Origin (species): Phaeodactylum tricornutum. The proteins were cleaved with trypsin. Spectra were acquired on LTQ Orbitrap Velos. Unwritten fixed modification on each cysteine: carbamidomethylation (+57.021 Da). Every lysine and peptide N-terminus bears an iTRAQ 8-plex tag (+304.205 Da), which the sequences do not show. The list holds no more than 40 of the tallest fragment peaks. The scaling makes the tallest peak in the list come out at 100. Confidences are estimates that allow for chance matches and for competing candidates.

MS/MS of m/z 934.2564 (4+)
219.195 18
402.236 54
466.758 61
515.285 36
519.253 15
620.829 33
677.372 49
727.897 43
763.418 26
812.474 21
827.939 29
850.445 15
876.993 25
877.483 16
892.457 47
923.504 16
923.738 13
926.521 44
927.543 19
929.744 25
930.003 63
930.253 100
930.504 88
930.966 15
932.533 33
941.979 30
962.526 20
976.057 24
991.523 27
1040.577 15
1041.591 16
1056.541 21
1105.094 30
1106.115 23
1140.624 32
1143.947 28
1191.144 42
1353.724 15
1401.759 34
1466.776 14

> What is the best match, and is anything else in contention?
{"NRLDEPPNLTAEEVVEILKDAFLSAGER": 0.99}

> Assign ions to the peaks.
519.253 y5, 850.445 y8, 812.474 y12²⁺, 876.993 y13²⁺, 926.521 y14²⁺, 976.057 y15²⁺, 1040.577 y16²⁺, 1105.094 y17²⁺, 1140.624 y18²⁺, 1191.144 y19²⁺, 1401.759 y23²⁺, 402.236 b4²⁺, 466.758 b5²⁺, 515.285 b6²⁺, 620.829 b8²⁺, 1353.724 b9, 677.372 b9²⁺, 727.897 b10²⁺, 763.418 b11²⁺, 827.939 b12²⁺, 892.457 b13²⁺, 941.979 b14²⁺, 991.523 b15²⁺, 929.744 prec-H2O⁴⁺, 930.003 prec-NH3⁴⁺, 930.253 prec-NH3⁴⁺ M+1, 930.504 prec-NH3⁴⁺ M+2

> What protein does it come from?
Uncharacterized protein (PTTT1_LOCUS34366, A0A8J9X942), residues 75 to 102.

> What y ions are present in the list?
y5, y8, y12, y13, y14, y15, y16, y17, y18, y19 and y23.

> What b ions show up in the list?
b4, b5, b6, b8, b9, b10, b11, b12, b13, b14 and b15.